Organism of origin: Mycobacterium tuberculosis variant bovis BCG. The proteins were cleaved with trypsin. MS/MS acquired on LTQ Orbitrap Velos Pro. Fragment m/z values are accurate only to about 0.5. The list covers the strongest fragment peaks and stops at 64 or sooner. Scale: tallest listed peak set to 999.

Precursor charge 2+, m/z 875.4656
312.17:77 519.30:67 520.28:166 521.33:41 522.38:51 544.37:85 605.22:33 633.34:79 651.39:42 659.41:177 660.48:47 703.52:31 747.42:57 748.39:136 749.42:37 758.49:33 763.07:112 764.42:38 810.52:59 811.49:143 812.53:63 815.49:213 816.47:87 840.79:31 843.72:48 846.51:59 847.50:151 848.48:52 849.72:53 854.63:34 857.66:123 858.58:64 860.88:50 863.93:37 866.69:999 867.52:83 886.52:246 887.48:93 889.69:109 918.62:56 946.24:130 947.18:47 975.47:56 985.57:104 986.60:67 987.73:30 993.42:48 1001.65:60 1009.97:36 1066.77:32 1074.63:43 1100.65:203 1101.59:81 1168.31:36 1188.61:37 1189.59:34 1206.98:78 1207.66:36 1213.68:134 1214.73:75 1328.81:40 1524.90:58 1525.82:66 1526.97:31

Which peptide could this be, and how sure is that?
1. QPPVDIDVAGVDQALGR	secure, 99%

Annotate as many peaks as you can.
mz,ion
544.37,y5
659.41,y6
758.49,y7
815.49,y8
886.52,y9
985.57,y10
1100.65,y11
1213.68,y12
1328.81,y13
1524.90,y15
763.07,y15^2+
811.49,y16^2+
519.30,b5-H2O
520.28,b5-NH3
633.34,b6-NH3
747.42,b7-H2O
748.39,b7-NH3
846.51,b8-H2O
847.50,b8-NH3
918.62,b9-NH3
975.47,b10-NH3
1074.63,b11-NH3
1188.61,b12-H2O
866.69,prec-H2O^2+
521.33,b5-NH3 M+1
660.48,y6 M+1
749.42,b7-NH3 M+1
816.47,y8 M+1
848.48,b8-NH3 M+1
887.48,y9 M+1
986.60,y10 M+1
1101.59,y11 M+1
1214.73,y12 M+1
1525.82,y15 M+1